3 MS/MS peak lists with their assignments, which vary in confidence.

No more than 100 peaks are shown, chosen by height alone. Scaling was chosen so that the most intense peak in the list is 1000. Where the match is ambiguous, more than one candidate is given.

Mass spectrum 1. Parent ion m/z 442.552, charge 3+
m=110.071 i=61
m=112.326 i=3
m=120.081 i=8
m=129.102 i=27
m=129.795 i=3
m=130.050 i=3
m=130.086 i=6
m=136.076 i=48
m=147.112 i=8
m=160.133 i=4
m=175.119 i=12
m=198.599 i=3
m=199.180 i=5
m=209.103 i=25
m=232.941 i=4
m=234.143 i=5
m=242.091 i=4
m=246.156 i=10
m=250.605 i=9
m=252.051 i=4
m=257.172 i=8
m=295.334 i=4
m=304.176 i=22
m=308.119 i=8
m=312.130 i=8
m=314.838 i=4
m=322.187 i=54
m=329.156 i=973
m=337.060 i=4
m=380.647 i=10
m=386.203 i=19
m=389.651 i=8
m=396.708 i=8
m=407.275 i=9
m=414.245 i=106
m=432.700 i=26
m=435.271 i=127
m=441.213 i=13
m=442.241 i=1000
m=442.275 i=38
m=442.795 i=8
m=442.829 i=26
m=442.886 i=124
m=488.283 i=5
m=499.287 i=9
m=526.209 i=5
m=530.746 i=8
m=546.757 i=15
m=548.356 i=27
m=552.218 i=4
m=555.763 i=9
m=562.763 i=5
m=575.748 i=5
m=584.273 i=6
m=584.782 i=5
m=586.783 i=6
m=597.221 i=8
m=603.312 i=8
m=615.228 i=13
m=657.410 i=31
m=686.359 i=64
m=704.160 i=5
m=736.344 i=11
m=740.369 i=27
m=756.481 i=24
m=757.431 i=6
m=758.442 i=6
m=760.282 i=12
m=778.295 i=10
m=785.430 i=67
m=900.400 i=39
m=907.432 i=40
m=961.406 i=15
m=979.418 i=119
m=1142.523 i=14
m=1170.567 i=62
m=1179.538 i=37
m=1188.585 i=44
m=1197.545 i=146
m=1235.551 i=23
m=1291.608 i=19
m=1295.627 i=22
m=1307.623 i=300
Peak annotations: [(147.112, "y1"), (234.143, "y2"), (250.605, "y4^2+"), (615.228, "y5"), (308.119, "y5^2+"), (778.295, "y6"), (389.651, "y6^2+"), (1188.585, "y10"), (209.103, "b2"), (322.187, "b3"), (435.271, "b4"), (548.356, "b5"), (979.418, "b8"), (546.757, "b9^2+"), (1179.538, "b10"), (129.102, "y1-18"), (130.086, "y1-17"), (242.091, "y4-17^2+"), (597.221, "y5-18"), (760.282, "y6-18"), (380.647, "y6-18^2+"), (1170.567, "y10-18"), (304.176, "b3-18"), (961.406, "b8-18"), (407.275, "a4"), (110.071, "immonium H"), (136.076, "immonium Y")]
Candidate: HALIIYDDLSK plus a calcium ion in place of two protons (+37.947 Da), site not determined
Estimated confidence: fairly high

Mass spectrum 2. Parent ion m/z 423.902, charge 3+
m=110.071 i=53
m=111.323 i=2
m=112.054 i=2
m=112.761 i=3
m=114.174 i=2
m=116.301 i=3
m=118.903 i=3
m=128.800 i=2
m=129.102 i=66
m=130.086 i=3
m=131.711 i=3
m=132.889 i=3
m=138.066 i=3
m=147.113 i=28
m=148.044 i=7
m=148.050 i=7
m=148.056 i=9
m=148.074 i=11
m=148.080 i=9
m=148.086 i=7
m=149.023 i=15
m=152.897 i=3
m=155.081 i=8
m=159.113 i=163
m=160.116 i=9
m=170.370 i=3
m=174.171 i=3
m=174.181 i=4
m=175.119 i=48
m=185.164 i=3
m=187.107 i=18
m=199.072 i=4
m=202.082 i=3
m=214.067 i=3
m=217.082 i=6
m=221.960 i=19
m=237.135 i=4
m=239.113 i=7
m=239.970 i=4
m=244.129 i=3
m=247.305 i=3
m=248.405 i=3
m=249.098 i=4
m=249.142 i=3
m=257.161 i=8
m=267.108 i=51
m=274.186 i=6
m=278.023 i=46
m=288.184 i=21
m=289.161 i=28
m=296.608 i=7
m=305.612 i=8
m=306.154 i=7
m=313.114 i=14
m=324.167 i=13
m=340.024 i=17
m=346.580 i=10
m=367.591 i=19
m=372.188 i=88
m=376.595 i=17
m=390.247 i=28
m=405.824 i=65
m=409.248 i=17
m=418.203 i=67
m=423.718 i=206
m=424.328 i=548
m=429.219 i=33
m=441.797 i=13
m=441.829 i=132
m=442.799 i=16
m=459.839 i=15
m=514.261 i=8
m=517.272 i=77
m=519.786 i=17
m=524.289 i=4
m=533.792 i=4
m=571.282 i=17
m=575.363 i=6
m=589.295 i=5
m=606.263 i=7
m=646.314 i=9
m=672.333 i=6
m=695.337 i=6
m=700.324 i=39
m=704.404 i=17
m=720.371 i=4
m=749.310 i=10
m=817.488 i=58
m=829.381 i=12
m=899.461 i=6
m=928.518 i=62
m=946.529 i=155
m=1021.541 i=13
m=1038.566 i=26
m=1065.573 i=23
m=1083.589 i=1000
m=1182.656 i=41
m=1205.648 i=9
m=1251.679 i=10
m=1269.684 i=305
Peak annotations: [(175.119, "y1"), (390.247, "y3"), (575.363, "y4"), (288.184, "y4^2+"), (704.404, "y5"), (817.488, "y6"), (409.248, "y6^2+"), (946.529, "y7"), (1083.589, "y8"), (1182.656, "y9"), (187.107, "b2"), (324.167, "b3"), (695.337, "b6"), (928.518, "y7-18"), (1065.573, "y8-18"), (306.154, "b3-18"), (159.113, "a2"), (1269.684, "p"), (237.135, "int. VH"), (239.113, "int. HE-28"), (249.098, "int. HE-18"), (267.108, "int. HE"), (110.071, "immonium H"), (160.116, "a2 M+1")]
Candidate: SVHELEK(cam)SKR
Estimated confidence: medium

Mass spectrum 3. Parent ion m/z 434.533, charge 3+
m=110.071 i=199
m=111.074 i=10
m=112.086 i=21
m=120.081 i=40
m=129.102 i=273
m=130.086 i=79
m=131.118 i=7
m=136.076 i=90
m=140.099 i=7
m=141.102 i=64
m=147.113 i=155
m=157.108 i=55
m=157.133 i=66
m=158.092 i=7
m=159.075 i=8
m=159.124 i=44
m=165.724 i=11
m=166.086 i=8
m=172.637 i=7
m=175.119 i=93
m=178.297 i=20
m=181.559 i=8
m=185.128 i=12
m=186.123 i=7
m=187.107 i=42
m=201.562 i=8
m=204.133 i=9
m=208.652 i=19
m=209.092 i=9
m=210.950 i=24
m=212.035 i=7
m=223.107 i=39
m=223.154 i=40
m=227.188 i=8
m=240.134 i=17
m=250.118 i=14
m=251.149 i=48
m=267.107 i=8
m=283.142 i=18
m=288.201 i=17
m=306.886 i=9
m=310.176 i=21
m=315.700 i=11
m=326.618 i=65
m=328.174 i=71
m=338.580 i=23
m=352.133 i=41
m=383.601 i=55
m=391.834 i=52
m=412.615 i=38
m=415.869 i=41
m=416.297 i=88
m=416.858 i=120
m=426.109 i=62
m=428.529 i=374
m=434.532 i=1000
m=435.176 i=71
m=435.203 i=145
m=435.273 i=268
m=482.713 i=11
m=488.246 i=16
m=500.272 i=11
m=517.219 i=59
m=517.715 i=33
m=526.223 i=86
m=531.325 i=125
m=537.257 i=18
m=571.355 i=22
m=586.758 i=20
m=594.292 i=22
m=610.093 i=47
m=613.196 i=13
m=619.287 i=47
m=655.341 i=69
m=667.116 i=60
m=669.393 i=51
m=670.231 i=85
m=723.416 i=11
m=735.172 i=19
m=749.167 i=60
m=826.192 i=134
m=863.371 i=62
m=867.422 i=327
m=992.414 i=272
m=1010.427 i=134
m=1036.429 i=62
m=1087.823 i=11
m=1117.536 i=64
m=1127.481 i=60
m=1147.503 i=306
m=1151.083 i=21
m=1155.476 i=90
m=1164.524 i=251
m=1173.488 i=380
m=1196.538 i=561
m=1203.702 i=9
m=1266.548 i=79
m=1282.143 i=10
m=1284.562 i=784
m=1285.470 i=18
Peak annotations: [(147.113, "y1"), (310.176, "y2"), (352.133, "y5^2+"), (526.223, "y8^2+"), (1164.524, "y9"), (251.149, "b2"), (863.371, "b7"), (992.414, "b8"), (1155.476, "b9"), (129.102, "y1-18"), (130.086, "y1-17"), (517.219, "y8-18^2+"), (1147.503, "y9-17"), (223.154, "a2"), (1127.481, "a9"), (428.529, "p-18^3+"), (434.532, "p^3+"), (110.071, "immonium H"), (136.076, "immonium Y"), (111.074, "immonium H M+1")]
Candidate: HLGYKPEEYK + a calcium ion in place of two protons (+37.947 Da) (site open)
Estimated confidence: fairly high

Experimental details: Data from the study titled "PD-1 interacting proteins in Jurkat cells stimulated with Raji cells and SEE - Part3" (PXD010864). The sample derives from Homo sapiens. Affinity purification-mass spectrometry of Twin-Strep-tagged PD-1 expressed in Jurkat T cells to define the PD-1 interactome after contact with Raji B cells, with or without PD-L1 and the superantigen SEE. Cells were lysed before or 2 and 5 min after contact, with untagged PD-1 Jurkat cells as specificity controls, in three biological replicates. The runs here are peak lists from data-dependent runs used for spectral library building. The digesting enzyme was trypsin. Instrument: Orbitrap Fusion Lumos. Charge deconvolution was applied to those fragments whose charge was readable.